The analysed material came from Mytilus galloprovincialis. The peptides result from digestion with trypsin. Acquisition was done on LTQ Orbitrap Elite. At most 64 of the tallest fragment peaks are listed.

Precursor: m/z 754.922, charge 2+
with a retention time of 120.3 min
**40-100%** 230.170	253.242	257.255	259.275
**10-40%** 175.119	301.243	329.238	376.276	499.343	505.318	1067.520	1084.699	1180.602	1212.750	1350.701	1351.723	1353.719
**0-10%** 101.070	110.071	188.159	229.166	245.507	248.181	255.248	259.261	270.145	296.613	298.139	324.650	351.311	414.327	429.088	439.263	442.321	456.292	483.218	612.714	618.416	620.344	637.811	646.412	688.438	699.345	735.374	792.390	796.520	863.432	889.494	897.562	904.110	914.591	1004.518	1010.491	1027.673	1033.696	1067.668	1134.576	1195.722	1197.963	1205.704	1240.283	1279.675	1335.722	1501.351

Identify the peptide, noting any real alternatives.
[TMT6plex]-VIGFAGDDEK[TMT6plex]
Confidence: 99%

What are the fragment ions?
- 230.170: cleaved tag
- 301.243: a1
- 329.238: b1
- 376.276: y1
- 414.327: a2
- 442.321: b2
- 499.343: b3
- 505.318: y2
- 618.416: a4
- 620.344: y3
- 646.412: b4
- 735.374: y4
- 792.390: y5
- 863.432: y6
- 889.494: b7
- 1004.518: b8
- 1010.491: y7
- 1067.520: y8
- 1180.602: y9

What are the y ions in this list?
y1, y2, y3, y4, y5, y6, y7, y8 and y9.

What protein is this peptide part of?
Prostaglandin reductase 1 (MGAL_10B012556, A0A8B6D491), residues 167 to 176.

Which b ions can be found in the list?
b1, b2, b3, b4, b7 and b8.

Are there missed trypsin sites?
None present.